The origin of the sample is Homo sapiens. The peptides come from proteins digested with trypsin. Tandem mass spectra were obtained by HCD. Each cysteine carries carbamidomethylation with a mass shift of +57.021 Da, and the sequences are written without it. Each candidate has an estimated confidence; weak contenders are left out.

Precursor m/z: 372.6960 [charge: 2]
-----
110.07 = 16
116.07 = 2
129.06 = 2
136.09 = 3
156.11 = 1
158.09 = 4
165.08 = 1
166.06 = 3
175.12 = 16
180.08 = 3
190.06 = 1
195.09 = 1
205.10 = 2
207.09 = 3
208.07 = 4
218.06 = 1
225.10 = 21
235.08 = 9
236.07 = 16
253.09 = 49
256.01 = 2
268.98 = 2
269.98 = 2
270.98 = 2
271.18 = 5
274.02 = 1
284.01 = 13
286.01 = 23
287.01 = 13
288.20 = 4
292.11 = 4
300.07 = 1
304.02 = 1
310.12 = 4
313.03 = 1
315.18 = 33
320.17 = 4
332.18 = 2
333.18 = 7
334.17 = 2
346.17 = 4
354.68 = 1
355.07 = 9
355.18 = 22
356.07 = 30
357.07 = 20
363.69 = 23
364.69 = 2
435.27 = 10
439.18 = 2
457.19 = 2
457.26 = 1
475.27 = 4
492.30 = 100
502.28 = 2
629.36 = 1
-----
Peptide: DHGFLR (0.99)
PTMs: none | Precursor error: +8.0 ppm | Bonds covered: 5 of 5 | Observed mass: 743.377 Da | Stretches of unproven order: none
Annotated peaks:
110.07 → H immonium
158.09 → y1-NH3
175.12 → y1
195.09 → HG internal
205.10 → GF internal
225.10 → a2
235.08 → b2-H2O
253.09 → b2
271.18 → y2-NH3
288.20 → y2
292.11 → b3-H2O
310.12 → b3
315.18 → y5 2+
363.69 → parent-H2O 2+
435.27 → y3
439.18 → b4-H2O
457.19 → b4
475.27 → y4-NH3
492.30 → y4
629.36 → y5